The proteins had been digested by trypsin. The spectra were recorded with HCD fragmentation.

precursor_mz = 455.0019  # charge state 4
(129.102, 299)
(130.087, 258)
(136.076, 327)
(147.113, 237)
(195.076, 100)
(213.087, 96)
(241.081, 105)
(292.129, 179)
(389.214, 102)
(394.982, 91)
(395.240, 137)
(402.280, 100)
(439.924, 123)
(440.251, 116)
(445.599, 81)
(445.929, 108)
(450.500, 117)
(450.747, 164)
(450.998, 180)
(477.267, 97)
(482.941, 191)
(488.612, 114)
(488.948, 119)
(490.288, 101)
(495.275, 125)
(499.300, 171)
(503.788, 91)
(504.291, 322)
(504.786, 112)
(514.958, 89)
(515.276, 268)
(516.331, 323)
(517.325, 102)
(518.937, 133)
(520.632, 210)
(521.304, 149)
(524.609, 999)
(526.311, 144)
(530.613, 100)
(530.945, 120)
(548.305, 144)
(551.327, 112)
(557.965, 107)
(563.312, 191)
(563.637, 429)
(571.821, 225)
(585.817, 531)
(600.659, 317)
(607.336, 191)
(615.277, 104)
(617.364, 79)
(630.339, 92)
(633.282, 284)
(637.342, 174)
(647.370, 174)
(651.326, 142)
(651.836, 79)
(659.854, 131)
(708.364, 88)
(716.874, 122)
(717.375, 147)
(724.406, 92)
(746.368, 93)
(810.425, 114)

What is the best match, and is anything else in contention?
{"[-17.0265]-QELERIRVYMNRVK": 0.99}

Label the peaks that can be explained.
y1-H2O = 129.102 | y1-NH3 = 130.087 | immonium Y = 136.076 | y1 = 147.113 | a2 = 213.087 | b2 = 241.081 | y12^4 = 394.982 | y3 = 402.280 | y10^3 = 445.599 | parent-H2O^4 = 450.500 | parent-NH3^4 = 450.747 | parent-NH3^4 13C = 450.998 | y11^3 = 488.612 | y11^3 13C = 488.948 | b8-H2O^2 = 495.275 | y4-NH3 = 499.300 | b8^2 = 504.291 | y4 = 516.331 | b12^3 = 524.609 | y12^3 = 526.311 | b9^2 = 585.817 | y5-NH3 = 630.339 | y5 = 647.370 | b10^2 = 651.326 | b11^2 = 708.364 | y6 = 810.425